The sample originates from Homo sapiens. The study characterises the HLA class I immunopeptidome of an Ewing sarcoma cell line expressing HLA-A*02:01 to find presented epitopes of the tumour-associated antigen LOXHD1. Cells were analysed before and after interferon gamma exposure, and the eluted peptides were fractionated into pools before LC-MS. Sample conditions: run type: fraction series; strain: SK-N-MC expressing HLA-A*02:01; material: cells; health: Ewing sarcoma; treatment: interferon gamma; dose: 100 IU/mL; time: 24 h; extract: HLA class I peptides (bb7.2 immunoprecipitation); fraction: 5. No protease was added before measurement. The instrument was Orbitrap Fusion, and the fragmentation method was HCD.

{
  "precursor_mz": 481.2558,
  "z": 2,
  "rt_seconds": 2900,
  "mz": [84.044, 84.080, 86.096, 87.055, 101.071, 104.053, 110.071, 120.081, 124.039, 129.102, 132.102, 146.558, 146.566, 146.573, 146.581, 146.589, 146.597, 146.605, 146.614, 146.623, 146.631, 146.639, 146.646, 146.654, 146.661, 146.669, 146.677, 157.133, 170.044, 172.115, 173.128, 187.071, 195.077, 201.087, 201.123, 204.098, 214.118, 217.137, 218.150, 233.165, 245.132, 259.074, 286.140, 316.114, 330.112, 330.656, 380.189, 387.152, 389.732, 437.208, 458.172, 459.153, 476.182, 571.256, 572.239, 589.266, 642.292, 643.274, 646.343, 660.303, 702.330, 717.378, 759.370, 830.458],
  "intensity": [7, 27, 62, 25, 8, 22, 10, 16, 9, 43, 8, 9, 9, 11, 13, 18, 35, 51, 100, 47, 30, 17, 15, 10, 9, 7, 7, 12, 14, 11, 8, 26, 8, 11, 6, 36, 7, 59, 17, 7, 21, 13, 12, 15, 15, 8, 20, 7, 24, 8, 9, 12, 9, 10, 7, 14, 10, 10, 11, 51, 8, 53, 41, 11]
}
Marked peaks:
218.150 y2 +KA
646.343 y6
717.378 y7 +A
830.458 y8 +L
245.132 b2 +ML
201.123 y2-NH3
217.137 a2
316.114 internal-AED
387.152 internal-AEDA
84.044 imm(E-H2O)
84.080 imm(K-NH3)
86.096 imm(L/I)
104.053 imm(M)
Leading candidate: MLAEDAIKA - almost certain
Theoretical neutral mass: 960.4950 Da
Error: +2.1 ppm
Explained intensity: 26%
Protein: Iron-sulfur cluster assembly enzyme ISCU (ISCU, Q9H1K1)
Species: Homo sapiens
Observed mass: 960.497 Da
Order not fixed by the main ion series: E4-I7, K8-A9